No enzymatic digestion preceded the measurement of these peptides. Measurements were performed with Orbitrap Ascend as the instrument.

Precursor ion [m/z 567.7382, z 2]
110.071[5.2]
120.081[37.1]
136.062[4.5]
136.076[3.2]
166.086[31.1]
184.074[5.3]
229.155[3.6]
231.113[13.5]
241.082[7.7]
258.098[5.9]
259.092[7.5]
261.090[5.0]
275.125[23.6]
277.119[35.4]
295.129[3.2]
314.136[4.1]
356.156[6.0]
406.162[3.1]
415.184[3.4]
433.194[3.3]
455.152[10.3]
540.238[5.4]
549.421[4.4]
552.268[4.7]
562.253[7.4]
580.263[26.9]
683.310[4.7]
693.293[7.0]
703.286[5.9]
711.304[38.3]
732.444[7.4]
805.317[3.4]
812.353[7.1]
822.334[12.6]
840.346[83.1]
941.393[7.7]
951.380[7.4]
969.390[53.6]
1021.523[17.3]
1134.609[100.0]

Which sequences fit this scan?
HHGTFMEEF
Est. probability: 99%

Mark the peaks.
imm H	110.071
imm F	120.081
y1+	166.086
int. EE-H2O	241.082
int. EE	259.092
int. ME	261.090
b2+	275.125
y2-H2O+	277.119
y2+	295.129
b3-H2O+	314.136
b6++	356.156
y3-H2O+	406.162
b4-H2O+	415.184
b4+	433.194
a5+	552.268
b5-H2O+	562.253
b5+	580.263
a6+	683.310
b6-H2O+	693.293
b6+	711.304
a7+	812.353
b7-H2O+	822.334
b7+	840.346
a8+	941.393
b8-H2O+	951.380
b8+	969.390

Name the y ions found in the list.
y1 and y2.

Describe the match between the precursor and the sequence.
The theoretical m/z is 567.7373, which gives an error of +1.6 ppm.